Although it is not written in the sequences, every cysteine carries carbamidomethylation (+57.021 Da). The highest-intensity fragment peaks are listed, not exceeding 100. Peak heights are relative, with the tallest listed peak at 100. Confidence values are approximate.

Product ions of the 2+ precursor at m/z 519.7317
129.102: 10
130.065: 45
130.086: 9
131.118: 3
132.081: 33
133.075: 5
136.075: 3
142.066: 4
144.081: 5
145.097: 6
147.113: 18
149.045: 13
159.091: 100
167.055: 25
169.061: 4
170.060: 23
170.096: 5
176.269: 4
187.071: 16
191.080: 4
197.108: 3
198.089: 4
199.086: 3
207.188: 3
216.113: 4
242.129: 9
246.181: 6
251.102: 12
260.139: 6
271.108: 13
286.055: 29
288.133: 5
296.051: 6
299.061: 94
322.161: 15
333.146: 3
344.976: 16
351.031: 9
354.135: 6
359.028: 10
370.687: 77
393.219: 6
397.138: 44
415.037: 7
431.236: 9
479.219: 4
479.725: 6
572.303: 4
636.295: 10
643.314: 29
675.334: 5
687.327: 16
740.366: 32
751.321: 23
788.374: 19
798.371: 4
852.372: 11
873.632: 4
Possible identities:
1) WTDENM[Oxidation]VK | 99%
Elemental formula: C44H67N11O16S; Mass error: +0.0 ppm; Intensity explained: 27%
Labelled peaks: 129.10 [y1-H2O]; 130.09 [y1-NH3]; 147.11 [y1]; 159.09 [imm W]; 246.18 [y2]; 260.14 [a2]; 288.13 [b2]; 393.22 [y3]; 572.30 [y5-CH4SO]; 636.30 [y5]; 687.33 [y6-CH4SO]; 751.32 [y6]; 788.37 [y7-CH4SO]; 852.37 [y7]

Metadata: The digestion used trypsin. The instrument was Q Exactive. Peaks come from MaxQuant's processed lists, in which most multiply charged fragments are given as 1+.